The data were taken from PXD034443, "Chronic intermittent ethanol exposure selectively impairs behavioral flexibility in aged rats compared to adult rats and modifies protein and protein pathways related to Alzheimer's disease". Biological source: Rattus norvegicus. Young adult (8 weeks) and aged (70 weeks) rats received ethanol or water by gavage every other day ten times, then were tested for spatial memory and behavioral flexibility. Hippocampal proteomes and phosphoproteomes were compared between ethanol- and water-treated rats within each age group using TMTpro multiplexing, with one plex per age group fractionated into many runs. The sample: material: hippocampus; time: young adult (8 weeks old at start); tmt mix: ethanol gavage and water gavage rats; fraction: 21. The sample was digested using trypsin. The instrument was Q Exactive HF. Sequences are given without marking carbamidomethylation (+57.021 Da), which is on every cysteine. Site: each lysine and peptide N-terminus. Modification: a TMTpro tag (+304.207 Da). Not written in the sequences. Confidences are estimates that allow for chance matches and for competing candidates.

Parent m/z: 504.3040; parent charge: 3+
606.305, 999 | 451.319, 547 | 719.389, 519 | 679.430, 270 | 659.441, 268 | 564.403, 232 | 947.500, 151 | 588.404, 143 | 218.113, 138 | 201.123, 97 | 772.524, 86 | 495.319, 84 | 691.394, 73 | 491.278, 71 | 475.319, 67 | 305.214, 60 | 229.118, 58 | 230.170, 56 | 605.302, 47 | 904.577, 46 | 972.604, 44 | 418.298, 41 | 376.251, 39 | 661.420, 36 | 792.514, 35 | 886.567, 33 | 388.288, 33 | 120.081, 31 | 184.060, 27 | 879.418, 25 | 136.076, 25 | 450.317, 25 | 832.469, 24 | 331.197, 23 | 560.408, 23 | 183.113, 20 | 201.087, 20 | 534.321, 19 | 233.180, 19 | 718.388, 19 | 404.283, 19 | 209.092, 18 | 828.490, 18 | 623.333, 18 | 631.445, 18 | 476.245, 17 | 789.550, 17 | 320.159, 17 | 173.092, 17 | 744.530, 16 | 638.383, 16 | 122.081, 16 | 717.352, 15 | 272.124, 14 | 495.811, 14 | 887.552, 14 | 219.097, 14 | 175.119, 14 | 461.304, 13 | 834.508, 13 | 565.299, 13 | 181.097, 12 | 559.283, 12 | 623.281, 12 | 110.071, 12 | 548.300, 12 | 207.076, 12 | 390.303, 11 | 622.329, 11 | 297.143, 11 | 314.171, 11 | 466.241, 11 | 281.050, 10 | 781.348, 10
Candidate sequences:
- ADDILDLK | secure
Formula: C55[13C]14H117N11[15N]4O21
Precursor mass error: +0.1 ppm
Backbone bonds with an ion: 7 of 7
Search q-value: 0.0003
From protein: Conserved oligomeric Golgi complex subunit 4 (Cog4, A6IZ72)
Protein positions: 129-136
Organism: Rattus norvegicus
Observed mass: 1509.890 Da
Peak annotations:
201.123	int. DI-CO
229.118	int. DI
305.214	intact tag
376.251	b1+
451.319	y1+
491.278	b2+
564.403	y2+
606.305	b3+
661.420	y3-H2O+
679.430	y3+
691.394	a4+
719.389	b4+
792.514	y4+
832.469	b5+
947.500	b6+